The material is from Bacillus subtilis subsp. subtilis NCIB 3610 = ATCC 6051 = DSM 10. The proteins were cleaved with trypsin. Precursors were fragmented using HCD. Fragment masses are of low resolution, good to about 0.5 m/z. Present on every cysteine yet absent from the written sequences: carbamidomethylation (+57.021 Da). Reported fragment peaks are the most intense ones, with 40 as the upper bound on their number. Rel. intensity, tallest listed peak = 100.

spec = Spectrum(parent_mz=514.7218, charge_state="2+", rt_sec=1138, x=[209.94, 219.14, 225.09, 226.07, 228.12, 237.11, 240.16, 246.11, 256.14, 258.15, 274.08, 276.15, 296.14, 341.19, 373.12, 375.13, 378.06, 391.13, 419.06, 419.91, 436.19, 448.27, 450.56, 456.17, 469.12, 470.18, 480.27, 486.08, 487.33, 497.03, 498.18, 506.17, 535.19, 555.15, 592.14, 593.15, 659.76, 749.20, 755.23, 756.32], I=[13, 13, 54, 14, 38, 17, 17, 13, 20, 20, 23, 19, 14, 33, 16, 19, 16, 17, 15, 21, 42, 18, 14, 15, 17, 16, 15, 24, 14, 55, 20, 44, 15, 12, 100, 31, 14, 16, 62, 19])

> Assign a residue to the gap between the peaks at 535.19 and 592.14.
A difference of 56.95 is observed; it matches glycine (G), residue mass 57.02.

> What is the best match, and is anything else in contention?
DGTYGVCEK
Probability: 0.99

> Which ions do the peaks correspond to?
y2 at 276.15, y3 at 436.19, y4 at 535.19, y5 at 592.14, y6 at 755.23, b3 at 274.08, y2-H2O at 258.15, b3-H2O at 256.14, a3 at 246.11, b4-H2O or y3-NH3 at 419.06, y6 13C at 756.32